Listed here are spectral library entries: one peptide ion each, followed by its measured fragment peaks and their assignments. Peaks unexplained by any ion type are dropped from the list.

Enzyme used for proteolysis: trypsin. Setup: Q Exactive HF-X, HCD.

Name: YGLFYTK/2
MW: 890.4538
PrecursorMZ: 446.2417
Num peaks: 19
120.083 66 immonium F
129.104 19 y1-H2O
130.088 12 y1-NH3
136.078 100 immonium Y
147.115 24 y1
171.115 2 int GL
193.100 6 a2
221.095 11 b2
230.154 3 y2-H2O
233.169 3 int LF-CO
248.164 16 y2
261.163 3 int LF
283.148 3 int FY-CO
311.143 3 int FY
318.186 9 int GLF
411.230 13 y3
558.301 14 y4
671.386 7 y5
728.408 28 y6
Reliability: 0.99

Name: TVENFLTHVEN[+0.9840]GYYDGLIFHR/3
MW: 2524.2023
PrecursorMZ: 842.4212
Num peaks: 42
110.073 3 immonium H
120.083 2 immonium F
136.078 21 immonium Y
173.131 100 a2
175.121 10 y1
201.126 35 b2
239.117 2 int TH
244.096 3 int EN
286.673 2 y4²⁺
312.184 6 y2
330.171 5 b3
336.124 2 int N[+0.9840]GY
338.187 2 int THV
371.727 5 y6²⁺
391.166 3 int ENF
429.240 3 y7²⁺
444.216 3 b4
459.253 16 y3
510.775 4 y8²⁺
572.339 14 y4
591.286 3 b5
592.302 2 y9²⁺
620.818 2 y10²⁺
678.336 3 y11²⁺
685.430 3 y5
742.453 19 y6
857.474 17 y7
860.920 6 y14²⁺
911.443 6 y15²⁺
967.990 4 y16²⁺
1020.542 9 y8
1090.040 2 y18-NH3²⁺
1098.545 8 y18²⁺
1154.564 9 y19-NH3²⁺
1163.074 19 y19²⁺
1170.592 4 b10
1183.603 3 y9
1240.630 9 y10
1342.648 2 b12
1355.657 7 y11
1484.702 6 y12
1505.707 2 b13
Reliability: 0.99

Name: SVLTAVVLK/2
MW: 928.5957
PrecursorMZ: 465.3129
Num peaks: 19
129.104 7 y1-H2O
130.088 6 y1-NH3
147.115 15 y1
159.115 100 a2
169.100 11 b2-H2O
187.110 44 b2
260.200 20 y2
272.165 5 int TAV
282.185 26 b3-H2O
300.195 4 b3
314.211 4 int VLT
359.271 7 y3
371.234 6 int TAVV
385.251 9 int VLTA
458.340 4 y4
472.284 6 b5
529.379 10 y5
630.428 17 y6
743.517 38 y7
Reliability: 0.99